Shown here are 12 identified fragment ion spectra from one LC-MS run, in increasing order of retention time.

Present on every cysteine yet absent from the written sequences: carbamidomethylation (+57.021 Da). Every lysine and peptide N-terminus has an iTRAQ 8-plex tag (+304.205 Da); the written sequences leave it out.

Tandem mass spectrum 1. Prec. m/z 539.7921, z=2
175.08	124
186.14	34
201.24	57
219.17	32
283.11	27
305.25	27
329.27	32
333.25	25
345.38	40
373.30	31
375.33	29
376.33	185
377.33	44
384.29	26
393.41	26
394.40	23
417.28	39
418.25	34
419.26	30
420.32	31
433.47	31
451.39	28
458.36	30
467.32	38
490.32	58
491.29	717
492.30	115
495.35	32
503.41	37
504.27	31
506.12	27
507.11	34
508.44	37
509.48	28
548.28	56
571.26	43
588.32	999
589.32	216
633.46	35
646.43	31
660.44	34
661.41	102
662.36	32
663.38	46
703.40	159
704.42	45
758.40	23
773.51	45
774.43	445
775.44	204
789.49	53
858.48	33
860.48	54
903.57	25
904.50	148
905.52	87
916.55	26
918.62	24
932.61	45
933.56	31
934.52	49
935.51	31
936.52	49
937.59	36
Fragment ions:
175.08: y1
418.25: y3
588.32: y5
703.40: y6
376.33: b1
491.29: b2
548.28: b3
661.41: b4
789.49: b5
904.50: b6
571.26: y5-NH3
377.33: b1 13C
492.30: b2 13C
589.32: y5 13C
662.36: b4 13C
704.42: y6 13C
905.52: b6 13C
Candidate sequences:
  ADGIQDR: 0.95
Calculated monoisotopic mass: 1077.5721 Da
Mass error: -2.3 ppm
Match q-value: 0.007
Protein: Sorting nexin (Snx18, D3ZZ38)
Order taken from the database: none

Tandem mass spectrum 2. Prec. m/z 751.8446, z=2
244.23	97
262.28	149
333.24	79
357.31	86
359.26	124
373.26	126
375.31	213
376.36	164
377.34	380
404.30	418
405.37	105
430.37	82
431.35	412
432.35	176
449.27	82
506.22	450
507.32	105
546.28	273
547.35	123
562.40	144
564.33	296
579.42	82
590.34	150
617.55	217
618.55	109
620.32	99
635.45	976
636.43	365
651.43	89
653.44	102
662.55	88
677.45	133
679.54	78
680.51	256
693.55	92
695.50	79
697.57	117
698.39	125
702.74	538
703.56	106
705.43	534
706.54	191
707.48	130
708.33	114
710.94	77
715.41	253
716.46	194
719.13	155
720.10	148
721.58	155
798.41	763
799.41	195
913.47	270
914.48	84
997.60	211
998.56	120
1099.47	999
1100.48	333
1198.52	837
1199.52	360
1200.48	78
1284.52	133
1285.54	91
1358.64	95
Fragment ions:
449.27: y4
506.22: y5
635.45: y6
798.41: y7
913.47: y8
1099.47: y10
404.30: b1
590.34: b3
705.43: b4
997.60: b6
431.35: y4-H2O
562.40: a3
677.45: a4
405.37: b1 13C
507.32: y5 13C
636.43: y6 13C
706.54: b4 13C
799.41: y7 13C
914.48: y8 13C
998.56: b6 13C
1100.48: y10 13C
Candidate sequences:
  VGEDYEGGGCR: 0.99
Calculated monoisotopic mass: 1501.6774 Da
Mass error: -1.8 ppm
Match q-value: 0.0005
Protein: Procollagen-lysine,2-oxoglutarate 5-dioxygenase 1 (Plod1, Q63321)
Order taken from the database: G2-E3, G8-R11

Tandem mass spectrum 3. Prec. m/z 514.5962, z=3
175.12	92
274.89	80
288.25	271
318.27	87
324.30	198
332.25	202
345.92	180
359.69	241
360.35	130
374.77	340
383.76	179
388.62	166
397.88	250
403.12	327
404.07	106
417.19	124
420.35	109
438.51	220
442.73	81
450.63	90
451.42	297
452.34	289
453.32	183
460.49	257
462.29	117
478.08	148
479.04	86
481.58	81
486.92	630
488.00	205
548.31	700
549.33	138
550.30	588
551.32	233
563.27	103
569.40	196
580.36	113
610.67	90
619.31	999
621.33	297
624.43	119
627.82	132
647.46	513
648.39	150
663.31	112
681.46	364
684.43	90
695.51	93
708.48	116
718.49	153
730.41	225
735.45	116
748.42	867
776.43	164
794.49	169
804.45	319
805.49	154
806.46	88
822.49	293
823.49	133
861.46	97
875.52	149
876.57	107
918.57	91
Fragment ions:
175.12: y1
288.25: y2
417.19: y3
619.31: y5
748.42: y6
374.77: y6(2+)
861.46: y7
918.57: y8
624.43: b3
681.46: b4
794.49: b5
397.88: b5(2+)
462.29: b6(2+)
563.27: b8(2+)
627.82: b9(2+)
684.43: b10(2+)
Candidate sequences:
  M[+15.9949]ATGIEDSELR: 0.99
Calculated monoisotopic mass: 1540.7710 Da
Mass error: -2.7 ppm
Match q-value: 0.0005
Protein: Cullin-4A (Cul4a, B2RYJ3)
Order taken from the database: M1-T3, D7-S8

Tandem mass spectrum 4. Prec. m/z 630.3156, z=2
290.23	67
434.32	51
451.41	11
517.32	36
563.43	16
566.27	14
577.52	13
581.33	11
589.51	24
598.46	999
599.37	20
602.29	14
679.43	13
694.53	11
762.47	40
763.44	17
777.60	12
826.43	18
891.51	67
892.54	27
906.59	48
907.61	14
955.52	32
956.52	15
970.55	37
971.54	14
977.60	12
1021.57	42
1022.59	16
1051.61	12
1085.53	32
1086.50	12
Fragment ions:
290.23: y2
434.32: b1
970.55: b5
1085.53: b6
971.54: b5 13C
1086.50: b6 13C
Candidate sequences:
  EM[+15.9949]LFEDR: 0.90
Calculated monoisotopic mass: 1258.6170 Da
Mass error: -0.3 ppm
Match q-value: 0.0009
Protein: Round spermatid basic protein 1-like (Rsbn1l, A0A8I6AD71)
Order taken from the database: M2-E5

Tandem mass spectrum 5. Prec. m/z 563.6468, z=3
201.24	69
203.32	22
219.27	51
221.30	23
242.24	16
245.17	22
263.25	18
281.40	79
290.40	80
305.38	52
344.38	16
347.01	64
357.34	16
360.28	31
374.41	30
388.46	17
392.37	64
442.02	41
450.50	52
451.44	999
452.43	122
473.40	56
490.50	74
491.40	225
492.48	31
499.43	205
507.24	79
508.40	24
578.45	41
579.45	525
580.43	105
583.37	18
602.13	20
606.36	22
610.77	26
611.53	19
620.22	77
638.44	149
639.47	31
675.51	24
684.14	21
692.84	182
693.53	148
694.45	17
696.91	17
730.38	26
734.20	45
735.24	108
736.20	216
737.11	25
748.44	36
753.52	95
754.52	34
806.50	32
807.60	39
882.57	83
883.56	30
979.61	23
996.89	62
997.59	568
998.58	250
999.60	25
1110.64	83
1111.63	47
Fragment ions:
451.44: y1
579.45: y2
290.40: y2(2+)
347.01: y3(2+)
807.60: y4
392.37: b1
491.40: b2
638.44: b3
753.52: b4
882.57: b5
442.02: b5(2+)
997.59: b6
499.43: b6(2+)
1110.64: b7
675.51: y3-NH3
473.40: b2-H2O
979.61: b6-H2O
452.43: y1 13C
492.48: b2 13C
580.43: y2 13C
639.47: b3 13C
754.52: b4 13C
883.56: b5 13C
998.58: b6 13C
1111.63: b7 13C
Candidate sequences:
  SVFDEDLQK: 0.99
Calculated monoisotopic mass: 1687.9242 Da
Mass error: -3.3 ppm
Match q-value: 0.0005
Order taken from the database: none

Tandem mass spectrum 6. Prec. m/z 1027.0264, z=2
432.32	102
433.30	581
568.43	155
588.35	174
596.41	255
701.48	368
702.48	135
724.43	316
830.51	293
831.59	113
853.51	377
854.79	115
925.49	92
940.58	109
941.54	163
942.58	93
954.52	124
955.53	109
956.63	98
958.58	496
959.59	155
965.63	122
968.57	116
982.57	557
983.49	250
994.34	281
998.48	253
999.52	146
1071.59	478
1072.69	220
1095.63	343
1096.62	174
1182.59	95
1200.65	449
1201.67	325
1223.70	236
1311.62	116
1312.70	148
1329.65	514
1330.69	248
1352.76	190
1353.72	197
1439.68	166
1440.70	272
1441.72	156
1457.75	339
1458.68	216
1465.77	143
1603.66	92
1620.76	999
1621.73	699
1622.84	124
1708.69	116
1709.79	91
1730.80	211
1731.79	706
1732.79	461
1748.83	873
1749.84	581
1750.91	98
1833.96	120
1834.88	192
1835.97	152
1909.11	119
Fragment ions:
588.35: y5
701.48: y6
830.51: y7
958.58: y8
1071.59: y9
1200.65: y10
1329.65: y11
1457.75: y12
1620.76: y13
433.30: b1
596.41: b2
724.43: b3
853.51: b4
982.57: b5
1095.63: b6
1223.70: b7
1352.76: b8
1465.77: b9
940.58: y8-H2O
941.54: y8-NH3
1182.59: y10-H2O
1311.62: y11-H2O
1312.70: y11-NH3
1439.68: y12-H2O
1440.70: y12-NH3
965.63: b5-NH3
568.43: a2
954.52: a5
702.48: y6 13C
831.59: y7 13C
942.58: y8-NH3 13C
959.59: y8 13C
983.49: b5 13C
1072.69: y9 13C
1096.62: b6 13C
1201.67: y10 13C
1330.69: y11 13C
1353.72: b8 13C
1441.72: y12-NH3 13C
1458.68: y12 13C
1621.73: y13 13C
Candidate sequences:
  QYQEEIQELNEVAR: 0.99
Calculated monoisotopic mass: 2052.0431 Da
Mass error: -2.3 ppm
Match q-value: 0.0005
Protein: FGFR1 oncogene partner 2 homolog (Fgfr1op2, Q6TA25)
Order taken from the database: N10-R14

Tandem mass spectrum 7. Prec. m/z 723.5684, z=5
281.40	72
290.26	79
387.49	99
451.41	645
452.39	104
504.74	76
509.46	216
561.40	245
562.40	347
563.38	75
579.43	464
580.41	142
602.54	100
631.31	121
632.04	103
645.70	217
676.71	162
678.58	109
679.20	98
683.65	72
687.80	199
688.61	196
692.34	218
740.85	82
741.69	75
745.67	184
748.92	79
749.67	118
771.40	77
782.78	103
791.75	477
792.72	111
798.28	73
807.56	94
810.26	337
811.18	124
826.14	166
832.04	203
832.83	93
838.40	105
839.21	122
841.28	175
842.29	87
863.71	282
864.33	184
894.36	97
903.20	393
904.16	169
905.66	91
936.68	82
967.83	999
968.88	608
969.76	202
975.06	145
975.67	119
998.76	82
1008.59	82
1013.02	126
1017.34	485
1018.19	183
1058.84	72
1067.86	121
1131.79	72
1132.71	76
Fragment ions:
451.41: y1
579.43: y2
290.26: y2(2+)
692.34: y3
807.56: y4
894.36: y5
1008.59: y6
504.74: y6(2+)
740.85: y10(2+)
791.75: y11(2+)
905.66: y13(2+)
998.76: y15(2+)
387.49: b4(2+)
509.46: b6(2+)
631.31: b8(2+)
687.80: b9(2+)
810.26: b11(2+)
838.40: b12(2+)
903.20: b13(2+)
967.83: b14(2+)
1067.86: b16(2+)
561.40: y7(2+) or y2-H2O
1017.34: b15(2+) or b6
452.39: y1 13C
580.41: y2 13C
Candidate sequences:
  SPQRPFPM[+15.9949]IDEGEEVTEETLNSDIQK: 0.99
Calculated monoisotopic mass: 3612.8079 Da
Mass error: -0.6 ppm
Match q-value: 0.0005
Protein: DNA repair protein SWI5 homolog (Swi5, A0A8L2QIG3)
Order taken from the database: S1-R4, P5-F6, P7-M8, D10-E11, E17-L20

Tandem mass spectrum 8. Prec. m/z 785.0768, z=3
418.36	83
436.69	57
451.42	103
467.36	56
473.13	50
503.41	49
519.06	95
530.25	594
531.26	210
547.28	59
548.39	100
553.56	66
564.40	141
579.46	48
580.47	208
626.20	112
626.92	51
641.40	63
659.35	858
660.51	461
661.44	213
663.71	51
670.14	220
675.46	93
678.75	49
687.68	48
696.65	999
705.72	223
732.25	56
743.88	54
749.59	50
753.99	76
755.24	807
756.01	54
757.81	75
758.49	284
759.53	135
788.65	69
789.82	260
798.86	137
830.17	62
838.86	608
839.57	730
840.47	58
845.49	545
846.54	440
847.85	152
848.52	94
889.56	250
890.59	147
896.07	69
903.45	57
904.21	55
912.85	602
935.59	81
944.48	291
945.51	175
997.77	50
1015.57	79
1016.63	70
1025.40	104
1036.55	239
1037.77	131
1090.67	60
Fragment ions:
530.25: y4
659.35: y5
845.49: y7
944.48: y8
1015.57: y9
418.36: b1
675.46: b4
889.56: b6
1036.55: b7
670.14: b10(2+)
705.72: b11(2+)
755.24: b12(2+)
847.85: b14(2+)
912.85: b15(2+)
641.40: y5-H2O
696.65: b11-H2O(2+)
758.49: y6 or b5-H2O
531.26: y4 13C
660.51: y5 13C
890.59: b6 13C
945.51: y8 13C
Candidate sequences:
  LGEATLFSQSAVSVEPEER: 0.99
Calculated monoisotopic mass: 2352.2116 Da
Mass error: -1.3 ppm
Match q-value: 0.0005
Order taken from the database: G2-A4, T5-L6, S8-S10, S13-V14, P16-R19

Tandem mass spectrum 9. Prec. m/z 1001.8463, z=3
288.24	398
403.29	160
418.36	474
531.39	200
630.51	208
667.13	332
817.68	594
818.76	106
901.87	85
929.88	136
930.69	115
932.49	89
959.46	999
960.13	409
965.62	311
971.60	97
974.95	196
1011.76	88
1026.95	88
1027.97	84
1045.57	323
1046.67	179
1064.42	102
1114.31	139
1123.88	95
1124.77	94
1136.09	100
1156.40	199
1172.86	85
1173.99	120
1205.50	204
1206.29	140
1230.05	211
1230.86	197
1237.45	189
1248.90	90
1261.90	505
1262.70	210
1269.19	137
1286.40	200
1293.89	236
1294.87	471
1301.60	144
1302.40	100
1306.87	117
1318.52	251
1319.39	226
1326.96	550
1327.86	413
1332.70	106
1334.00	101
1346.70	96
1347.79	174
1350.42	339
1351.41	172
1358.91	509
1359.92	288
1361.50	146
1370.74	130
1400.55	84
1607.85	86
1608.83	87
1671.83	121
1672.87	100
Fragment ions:
288.24: y2
403.29: y3
1332.70: y11
667.13: y11(2+)
817.68: y14(2+)
1114.31: y19(2+)
1237.45: y21(2+)
1293.89: y22(2+)
418.36: b1
531.39: b2
630.51: b3
1011.76: b6
1370.74: b9
1671.83: b12
1301.60: b20(2+)
1358.91: b21(2+)
1672.87: b12 13C
Candidate sequences:
  IIVM[+15.9949]SFPM[+15.9949]DSVDIGFRNQVDDIR: 0.90
Calculated monoisotopic mass: 3002.5148 Da
Mass error: +0.7 ppm
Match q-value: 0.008
Protein: Auxilin (Dnajc6, A0A8I6AMT9)
Order taken from the database: S5-F6, P7-D9, S10-D12, I13-D20, I22-R23

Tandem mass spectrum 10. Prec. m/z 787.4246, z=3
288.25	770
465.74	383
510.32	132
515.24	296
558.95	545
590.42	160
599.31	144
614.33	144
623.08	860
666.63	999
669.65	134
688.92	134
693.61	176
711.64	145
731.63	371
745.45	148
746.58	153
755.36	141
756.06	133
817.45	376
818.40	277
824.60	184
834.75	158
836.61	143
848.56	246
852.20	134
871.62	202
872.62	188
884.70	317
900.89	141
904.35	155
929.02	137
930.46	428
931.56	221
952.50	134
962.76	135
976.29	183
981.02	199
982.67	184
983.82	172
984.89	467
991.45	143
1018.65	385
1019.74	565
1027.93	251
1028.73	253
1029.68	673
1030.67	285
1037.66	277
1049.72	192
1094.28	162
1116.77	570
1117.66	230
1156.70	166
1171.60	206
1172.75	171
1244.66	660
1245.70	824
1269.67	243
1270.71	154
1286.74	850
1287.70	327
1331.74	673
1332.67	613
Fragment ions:
288.25: y2
1018.65: y8
1244.66: y10
623.08: y10(2+)
1331.74: y11
666.63: y11(2+)
836.61: y14(2+)
900.89: y15(2+)
817.45: b5
930.46: b6
1029.68: b7
1116.77: b8
834.75: b13(2+)
711.64: b11-H2O(2+)
931.56: b6 13C
1030.67: b7 13C
1117.66: b8 13C
1332.67: y11 13C
Candidate sequences:
  GPTEQLVSPEPEVYEILR: 0.99
Calculated monoisotopic mass: 2359.2578 Da
Mass error: -2.5 ppm
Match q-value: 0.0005
Protein: Protein phosphatase 1B (Ppm1b, P35815)
Order taken from the database: G1-T3, P9-E10, P11-V13, Y14-I16, L17-R18

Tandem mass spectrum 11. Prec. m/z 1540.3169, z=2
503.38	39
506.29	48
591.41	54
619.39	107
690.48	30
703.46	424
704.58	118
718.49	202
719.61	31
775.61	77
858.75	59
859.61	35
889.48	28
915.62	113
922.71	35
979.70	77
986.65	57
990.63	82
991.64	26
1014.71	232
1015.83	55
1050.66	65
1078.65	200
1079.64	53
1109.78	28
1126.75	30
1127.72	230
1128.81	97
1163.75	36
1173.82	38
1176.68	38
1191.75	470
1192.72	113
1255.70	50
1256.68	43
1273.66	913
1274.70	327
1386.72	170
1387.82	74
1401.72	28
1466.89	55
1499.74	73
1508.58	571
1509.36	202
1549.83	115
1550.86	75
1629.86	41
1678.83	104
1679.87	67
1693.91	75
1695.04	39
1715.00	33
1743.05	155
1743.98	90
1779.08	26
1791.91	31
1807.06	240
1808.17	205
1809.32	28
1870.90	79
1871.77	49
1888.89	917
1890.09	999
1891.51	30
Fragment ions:
503.38: y5
703.46: y7
889.48: y9
990.63: y10
1176.68: y12
1273.66: y13
1386.72: y14
1549.83: y15
1678.83: y16
1791.91: y17
1888.89: y18
506.29: b2
619.39: b3
718.49: b4
979.70: b7
1078.65: b8
1191.75: b9
1401.72: b11
1693.91: b13
1807.06: b14
1255.70: y13-H2O
1870.90: y18-H2O
1173.82: b9-H2O
591.41: a3
690.48: a4
1050.66: a8
1163.75: a9
1779.08: a14
704.58: y7 13C
719.61: b4 13C
991.64: y10 13C
1192.72: b9 13C
1274.70: y13 13C
1387.82: y14 13C
1550.86: y15 13C
1679.87: y16 13C
1695.04: b13 13C
1808.17: b14 13C
1871.77: y18-H2O 13C
1890.09: y18 13C
Candidate sequences:
  SNLVGM[+15.9949]GVIPLEYLPGETADSLGLTGR: 0.99
Calculated monoisotopic mass: 3078.6214 Da
Mass error: -0.7 ppm
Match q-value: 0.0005
Protein: Cytoplasmic aconitate hydratase (Aco1, Q63270)
Order taken from the database: S1-N2, G5-G7, G16-E17, A19-D20, S21-L22, G23-R27

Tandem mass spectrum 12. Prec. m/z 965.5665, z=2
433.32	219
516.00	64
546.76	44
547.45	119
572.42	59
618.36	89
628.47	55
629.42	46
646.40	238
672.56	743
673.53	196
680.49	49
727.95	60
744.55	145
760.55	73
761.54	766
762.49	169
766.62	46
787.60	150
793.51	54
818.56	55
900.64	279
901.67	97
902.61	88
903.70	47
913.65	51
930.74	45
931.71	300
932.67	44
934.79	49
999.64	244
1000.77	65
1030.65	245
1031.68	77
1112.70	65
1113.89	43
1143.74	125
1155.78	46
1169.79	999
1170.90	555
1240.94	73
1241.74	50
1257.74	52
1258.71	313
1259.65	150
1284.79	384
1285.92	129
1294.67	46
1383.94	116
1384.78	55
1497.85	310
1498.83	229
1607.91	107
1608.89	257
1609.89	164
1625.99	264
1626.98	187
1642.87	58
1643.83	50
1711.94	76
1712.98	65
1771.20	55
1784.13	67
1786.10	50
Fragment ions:
672.56: y6
787.60: y7
900.64: y8
999.64: y9
1112.70: y10
1169.79: y11
1284.79: y12
1383.94: y13
1497.85: y14
433.32: b1
547.45: b2
646.40: b3
761.54: b4
818.56: b5
931.71: b6
1030.65: b7
1143.74: b8
1258.71: b9
1642.87: b13
628.47: b3-H2O
744.55: b4-NH3
913.65: b6-H2O
1625.99: b13-NH3
618.36: a3
673.53: y6 13C
762.49: b4 13C
901.67: y8 13C
932.67: b6 13C
1000.77: y9 13C
1031.68: b7 13C
1113.89: y10 13C
1170.90: y11 13C
1259.65: b9 13C
1285.92: y12 13C
1384.78: y13 13C
1498.83: y14 13C
1626.98: b13-NH3 13C
1643.83: b13 13C
Candidate sequences:
  QNVDGLVLDTLAVIR: 0.99
Calculated monoisotopic mass: 1929.1202 Da
Mass error: -0.9 ppm
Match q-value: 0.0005
Protein: Ring finger and SPRY domain containing 1 (Rspry1, A0A0G2K1G4)
Order taken from the database: T10-V13, I14-R15

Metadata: Origin (species): Rattus rattus. Sample conditions: material: INS-1E insulinoma cells; strain: INS-1E. Digestion of the proteins employed trypsin. Recorded with CID fragmentation (instrument: LTQ Orbitrap Velos). Low-resolution MS/MS; allow 0.5 m/z on fragment masses.